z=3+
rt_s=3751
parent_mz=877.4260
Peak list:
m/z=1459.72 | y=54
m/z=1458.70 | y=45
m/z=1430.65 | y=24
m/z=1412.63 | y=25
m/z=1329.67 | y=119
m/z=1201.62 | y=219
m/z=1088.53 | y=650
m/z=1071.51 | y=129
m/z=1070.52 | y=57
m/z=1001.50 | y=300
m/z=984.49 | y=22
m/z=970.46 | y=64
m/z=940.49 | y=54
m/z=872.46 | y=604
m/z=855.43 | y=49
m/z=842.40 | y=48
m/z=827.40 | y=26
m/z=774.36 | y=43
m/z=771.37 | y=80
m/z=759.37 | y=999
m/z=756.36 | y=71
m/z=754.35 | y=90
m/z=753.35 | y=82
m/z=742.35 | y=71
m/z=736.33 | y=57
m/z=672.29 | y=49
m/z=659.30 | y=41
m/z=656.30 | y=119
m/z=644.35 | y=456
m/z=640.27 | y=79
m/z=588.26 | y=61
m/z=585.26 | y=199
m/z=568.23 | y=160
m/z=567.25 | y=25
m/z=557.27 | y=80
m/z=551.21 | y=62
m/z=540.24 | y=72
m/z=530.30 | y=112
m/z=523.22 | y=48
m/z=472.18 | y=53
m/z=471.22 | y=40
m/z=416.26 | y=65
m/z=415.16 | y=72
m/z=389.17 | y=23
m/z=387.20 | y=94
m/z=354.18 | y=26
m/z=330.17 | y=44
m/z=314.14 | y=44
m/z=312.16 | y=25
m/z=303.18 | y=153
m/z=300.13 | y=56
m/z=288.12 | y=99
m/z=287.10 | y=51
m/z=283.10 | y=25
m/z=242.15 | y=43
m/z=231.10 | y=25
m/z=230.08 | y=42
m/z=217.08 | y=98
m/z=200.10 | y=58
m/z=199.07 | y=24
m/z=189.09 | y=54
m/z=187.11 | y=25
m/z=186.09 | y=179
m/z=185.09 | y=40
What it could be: {"NANDGISVAQTTEGALSEIN[Deamidated]NNLQR": 0.95}
Modified residues: deamidation on N20
Molecular formula: C106H176N34O44
Matched intensity: 83%
Cleavages seen: 20 of 24
Species: Escherichia coli
Neutral mass: 2629.256 Da
Order not fixed by the main ion series: N1-A2, T12-E13, G14-A15, Q24-R25
Assigned peaks:
186.09	b2
187.11	internal SV
189.09	internal SE-CO
199.07	internal SE-H2O
200.10	internal AQ
217.08	internal SE
230.08	internal ND
231.10	internal TE
242.15	internal LQ
283.10	b3-NH3
287.10	internal NDG
288.12	internal TEG
300.13	b3
303.18	y2
312.16	internal LSE-H2O
330.17	internal LSE
389.17	internal TTEG
415.16	b4
416.26	y3
472.18	b5
530.30	y4
557.27	a6
567.25	b6-H2O
568.23	b6-NH3
585.26	b6
644.35	y5
672.29	b7
742.35	y6-NH3
753.35	b8-H2O
759.37	y6
771.37	b8
842.40	b9
855.43	y7-NH3
872.46	y7
970.46	b10
1001.50	y8
1070.52	y9-H2O
1071.51	b11
1088.53	y9
1201.62	y10
1329.67	y12
1412.63	b15-NH3

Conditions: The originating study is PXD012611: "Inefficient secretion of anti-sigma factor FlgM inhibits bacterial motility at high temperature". The specimen is from Escherichia coli. Recorded for this sample: run type: fraction series; material: cells; pool: peptides of all growth temperatures (37°C and 42°C); extract: high pH reversed-phase peptide fraction. Protease for the digest: trypsin. Which instrument? Q Exactive.